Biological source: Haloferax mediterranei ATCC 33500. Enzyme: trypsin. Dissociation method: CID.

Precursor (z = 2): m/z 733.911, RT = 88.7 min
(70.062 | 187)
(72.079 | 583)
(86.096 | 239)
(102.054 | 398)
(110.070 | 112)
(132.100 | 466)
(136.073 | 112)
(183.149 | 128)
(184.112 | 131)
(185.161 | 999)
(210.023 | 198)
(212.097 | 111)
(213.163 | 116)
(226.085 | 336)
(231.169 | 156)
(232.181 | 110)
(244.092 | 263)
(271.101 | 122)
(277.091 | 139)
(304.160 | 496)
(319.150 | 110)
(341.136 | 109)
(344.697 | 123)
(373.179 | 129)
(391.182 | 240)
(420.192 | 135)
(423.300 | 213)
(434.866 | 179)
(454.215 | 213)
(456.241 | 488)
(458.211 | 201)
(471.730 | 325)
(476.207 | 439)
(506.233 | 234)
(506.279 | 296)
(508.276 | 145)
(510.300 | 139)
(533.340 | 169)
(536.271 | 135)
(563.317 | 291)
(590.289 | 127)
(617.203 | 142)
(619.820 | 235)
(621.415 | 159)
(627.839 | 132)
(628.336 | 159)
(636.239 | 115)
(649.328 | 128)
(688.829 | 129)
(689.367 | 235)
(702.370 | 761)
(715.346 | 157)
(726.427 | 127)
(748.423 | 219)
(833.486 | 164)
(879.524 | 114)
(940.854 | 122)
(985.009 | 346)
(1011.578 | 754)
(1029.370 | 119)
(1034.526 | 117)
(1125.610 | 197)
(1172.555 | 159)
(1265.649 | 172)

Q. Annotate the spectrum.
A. immonium P 70.062, immonium V 72.079, immonium L/I 86.096, immonium E 102.054, a2 185.161, b2 213.163, int(EN) 244.092, y2 304.160, b4 456.241, y4 476.207, b5-NH3 536.271, y10^2+ 563.317, y11^2+ 627.839, y11^2+ isotope 628.336, y6 702.370, b7-NH3 748.423, y9 1011.578, y10 1125.610

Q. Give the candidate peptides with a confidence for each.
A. {"LVENPLVLIGDER": 0.99}

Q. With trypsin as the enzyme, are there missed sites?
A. None present.